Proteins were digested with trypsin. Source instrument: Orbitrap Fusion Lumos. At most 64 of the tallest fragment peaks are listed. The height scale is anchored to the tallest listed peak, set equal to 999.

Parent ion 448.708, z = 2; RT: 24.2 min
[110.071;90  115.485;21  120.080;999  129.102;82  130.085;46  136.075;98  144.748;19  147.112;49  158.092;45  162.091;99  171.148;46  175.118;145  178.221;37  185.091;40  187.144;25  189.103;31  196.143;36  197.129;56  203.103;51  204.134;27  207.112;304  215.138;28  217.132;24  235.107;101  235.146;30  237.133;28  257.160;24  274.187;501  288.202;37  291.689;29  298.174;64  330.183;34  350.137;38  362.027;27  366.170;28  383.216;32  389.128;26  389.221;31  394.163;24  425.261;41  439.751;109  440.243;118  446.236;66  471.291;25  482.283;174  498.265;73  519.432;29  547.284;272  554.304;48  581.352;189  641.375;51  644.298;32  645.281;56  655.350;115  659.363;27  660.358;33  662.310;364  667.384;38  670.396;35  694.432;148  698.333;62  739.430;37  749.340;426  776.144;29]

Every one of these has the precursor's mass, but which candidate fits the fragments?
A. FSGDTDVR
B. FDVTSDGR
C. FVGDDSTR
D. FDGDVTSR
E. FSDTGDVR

FSDTGDVR, listed as E. Matched b and y fragment ions: 6 for A, 2 for B, 2 for C, 2 for D and 8 for E.

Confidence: 0.99
Fragment matches: 120.080 immonium F, 158.092 y1-NH3, 175.118 y1, 207.112 a2, 235.107 b2, 257.160 y2-NH3, 274.187 y2, 350.137 b3, 366.170 y7-H2O 2+, 389.128 int DTGD, 446.236 y4, 547.284 y5, 644.298 y6-H2O, 645.281 y6-NH3, 662.310 y6, 749.340 y7